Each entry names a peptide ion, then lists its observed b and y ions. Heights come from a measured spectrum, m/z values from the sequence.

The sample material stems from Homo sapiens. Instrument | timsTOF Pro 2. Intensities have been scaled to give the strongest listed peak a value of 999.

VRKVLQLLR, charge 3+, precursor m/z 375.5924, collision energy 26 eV
256.177 440 b2
288.203 626 y2
384.272 931 b3
401.287 999 y3
483.340 203 b4
529.346 356 y4
642.430 813 y5

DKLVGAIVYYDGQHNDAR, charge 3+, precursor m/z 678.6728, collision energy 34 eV
244.129 362 b2
246.156 517 y2
357.213 655 b3
361.183 396 y3
456.282 896 b4
456.700 758 y8^2
475.226 568 y4
513.303 413 b5
538.231 775 y9^2
584.340 465 b6
612.285 517 y5
619.763 224 y10^2
669.297 396 y11^2
697.424 810 b7
740.343 448 y6
789.868 603 y14^2
796.493 740 b8
797.365 930 y7
839.403 517 y15^2
894.931 999 b16^2
895.945 844 y16^2
912.392 172 y8
930.450 190 b17^2
1075.455 172 y9
1238.518 517 y10
1337.587 413 y11

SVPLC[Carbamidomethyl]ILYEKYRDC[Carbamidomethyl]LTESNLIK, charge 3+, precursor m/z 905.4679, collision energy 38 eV
284.160 166 b3
373.281 696 y3
397.245 484 b4
574.356 379 y5
670.359 303 b6
703.398 726 y6
756.380 409 y12^2
966.480 969 y15^2
1023.022 363 y16^2
1077.561 151 y9
1079.564 394 y17^2
1159.580 605 y18^2
1192.588 379 y10
1203.644 394 b10
1216.122 303 y19^2
1228.103 379 b20^2
1264.648 999 y20^2
1284.646 741 b21^2

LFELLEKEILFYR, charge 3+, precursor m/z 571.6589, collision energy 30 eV
261.160 471 b2
338.182 292 y2
356.213 404 y5^2
390.202 505 b3
484.782 258 y7^2
485.251 584 y3
503.286 112 b4
549.303 270 y8^2
598.335 752 y4
616.370 505 b5
662.387 112 y10^2
711.419 999 y5
726.909 270 y11^2
800.443 539 y12^2
840.461 112 y6
968.556 483 y7
1002.551 685 b8
1097.599 112 y8
1210.683 135 y9
1323.767 123 y10

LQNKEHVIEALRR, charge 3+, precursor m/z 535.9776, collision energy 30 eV
258.174 999 y4^2
356.193 92 b3
375.698 629 b6^2
379.238 435 y6^2
425.233 416 b7^2
428.772 583 y7^2
497.301 583 y8^2
515.341 213 y4
561.823 805 y9^2
613.330 490 b5
625.870 500 y10^2
682.891 916 y11^2
746.921 435 y12^2
757.468 379 y6
849.458 657 b7
856.536 389 y7
962.542 92 b8
1122.638 389 y9

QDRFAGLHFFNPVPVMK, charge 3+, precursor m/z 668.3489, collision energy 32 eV
278.153 213 y2
377.222 601 y3
394.706 466 b7^2
463.236 466 b8^2
474.274 999 y4
536.770 650 b9^2
573.343 262 y5
608.321 543 y10^2
610.304 514 b10^2
618.299 233 b5
667.325 699 b11^2
670.396 485 y6
715.852 640 b12^2
765.386 388 b13^2
784.439 116 y7
788.405 630 b7
863.447 233 b15^2
925.464 242 b8
931.507 116 y8
1072.532 107 b9
1078.575 504 y9
1333.644 97 b11
1385.740 485 y12
1529.765 97 b13

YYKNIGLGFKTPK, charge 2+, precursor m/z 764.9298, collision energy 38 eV
345.213 534 y3
455.229 627 b3
569.272 999 b4
677.398 325 y6
682.356 581 b5
847.504 767 y8
1056.551 976 b9
1074.631 534 y10
1202.726 558 y11
1285.694 743 b11

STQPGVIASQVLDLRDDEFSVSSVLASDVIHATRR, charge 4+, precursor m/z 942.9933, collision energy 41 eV
377.228 676 y6^2
426.762 523 y7^2
503.305 476 y4
563.310 461 y10^2
570.288 599 b6
683.372 154 b7
852.516 630 y7
1068.568 968 b11
1129.569 154 b21^2
1216.601 384 b23^2
1294.657 354 y23^2
1400.733 999 y25^2
1565.865 415 b15

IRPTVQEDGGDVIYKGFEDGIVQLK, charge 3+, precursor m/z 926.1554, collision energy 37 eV
388.255 999 y3
487.324 453 y4
634.318 133 b12^2
657.429 280 y6
690.859 306 b13^2
698.877 306 y12^2
755.419 733 y13^2
772.456 613 y7
824.462 400 b7
836.439 440 b15^2
864.949 599 b16^2
1048.567 133 y9
1060.518 173 b19^2
1089.029 360 b20^2
1105.589 133 y10
1168.559 133 b11
1233.684 133 y11
1259.135 133 b23^2
1267.628 493 b12
1396.747 546 y12